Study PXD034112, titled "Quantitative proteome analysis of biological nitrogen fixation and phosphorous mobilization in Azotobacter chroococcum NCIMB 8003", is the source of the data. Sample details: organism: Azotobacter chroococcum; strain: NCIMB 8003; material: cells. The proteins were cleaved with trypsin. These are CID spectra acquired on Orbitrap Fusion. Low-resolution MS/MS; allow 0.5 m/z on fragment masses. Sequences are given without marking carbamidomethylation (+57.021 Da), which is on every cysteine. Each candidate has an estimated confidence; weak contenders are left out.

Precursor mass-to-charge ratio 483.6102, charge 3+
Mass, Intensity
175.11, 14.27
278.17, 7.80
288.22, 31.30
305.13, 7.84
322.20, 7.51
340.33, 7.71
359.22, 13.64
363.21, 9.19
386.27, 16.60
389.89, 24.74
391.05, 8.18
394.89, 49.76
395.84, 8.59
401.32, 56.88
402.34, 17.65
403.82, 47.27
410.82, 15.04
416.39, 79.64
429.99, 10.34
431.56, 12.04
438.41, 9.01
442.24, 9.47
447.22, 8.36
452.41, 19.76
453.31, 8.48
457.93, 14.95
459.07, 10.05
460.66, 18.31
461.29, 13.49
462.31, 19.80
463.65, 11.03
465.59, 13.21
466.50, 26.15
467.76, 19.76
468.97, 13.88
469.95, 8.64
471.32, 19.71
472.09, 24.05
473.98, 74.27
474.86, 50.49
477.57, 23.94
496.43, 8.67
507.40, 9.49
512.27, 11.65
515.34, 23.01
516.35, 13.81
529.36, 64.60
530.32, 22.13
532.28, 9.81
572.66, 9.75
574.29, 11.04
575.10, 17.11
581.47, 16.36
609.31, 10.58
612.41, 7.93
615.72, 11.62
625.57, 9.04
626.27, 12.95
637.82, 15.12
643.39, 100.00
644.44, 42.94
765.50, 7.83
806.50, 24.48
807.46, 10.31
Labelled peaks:
175.11 y1 +R
288.22 y2 +L
401.32 y3 +L
529.36 y4 +Q
467.76 y7^2 +KYN
496.43 y8^2 +G
416.39 y10^3 +RV
359.22 b3 +SDR
515.34 b5 +VG
581.47 b10^2
637.82 b11^2 +L
403.82 y6^2 or b7^2
643.39 y5 or b6
806.50 y6 or b7
402.34 y3 isotope
530.32 y4 isotope
Sequence: SDRVGKYNQLLR
How sure: high
Modifications: none
Monoisotopic mass: 1447.7896 Da
Mass error: +13.2 ppm
Matched intensity: 42%
Bond coverage: 8 of 11
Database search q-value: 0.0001
Neutral mass: 1447.809 Da
Order taken from the database: S1-D2, K6-N8